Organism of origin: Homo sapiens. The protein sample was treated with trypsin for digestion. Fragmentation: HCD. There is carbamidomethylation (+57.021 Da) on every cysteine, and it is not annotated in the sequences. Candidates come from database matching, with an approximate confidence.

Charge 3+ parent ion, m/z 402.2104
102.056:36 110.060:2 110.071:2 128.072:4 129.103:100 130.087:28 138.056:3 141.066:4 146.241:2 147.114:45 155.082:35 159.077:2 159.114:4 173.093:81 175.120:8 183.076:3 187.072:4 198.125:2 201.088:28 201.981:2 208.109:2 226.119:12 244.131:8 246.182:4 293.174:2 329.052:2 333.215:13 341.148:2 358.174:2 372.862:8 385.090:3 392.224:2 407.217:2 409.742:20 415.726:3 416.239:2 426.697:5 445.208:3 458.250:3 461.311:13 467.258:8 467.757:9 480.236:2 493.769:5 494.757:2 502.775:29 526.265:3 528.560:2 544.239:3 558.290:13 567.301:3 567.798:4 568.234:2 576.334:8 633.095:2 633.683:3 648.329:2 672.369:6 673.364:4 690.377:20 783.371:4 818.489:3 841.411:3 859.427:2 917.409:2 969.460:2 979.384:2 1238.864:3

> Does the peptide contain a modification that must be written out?
No modification to report.

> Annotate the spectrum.
- 147.114: y(1) +K
- 246.182: y(2) +V
- 333.215: y(3) +S
- 461.311: y(4) +K
- 576.334: y(5) +D
- 690.377: y(6) +N
- 409.742: y(7)²⁺ +K
- 467.258: y(8)²⁺ +D
- 502.775: y(9)²⁺ +A
- 567.301: y(10)²⁺ +E
- 201.088: b(2) +AE
- 129.103: y(1)-H2O
- 130.087: y(1)-NH3
- 672.369: y(6)-H2O
- 458.250: y(8)-H2O²⁺
- 493.769: y(9)-H2O²⁺
- 558.290: y(10)-H2O²⁺
- 183.076: b(2)-H2O
- 173.093: a(2)
- 244.131: a(3)
- 159.077: int AD-CO
- 187.072: int AD
- 358.174: int DKN
- 445.208: int NDKS
- 102.056: imm(E)
- 467.757: y(8)²⁺ 13C
- 567.798: y(10)²⁺ 13C

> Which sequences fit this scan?
* AEADKNDKSVK 0.90

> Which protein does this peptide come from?
Heat shock protein HSP 90-alpha (HSP90AA1, P07900), residues 650 to 660.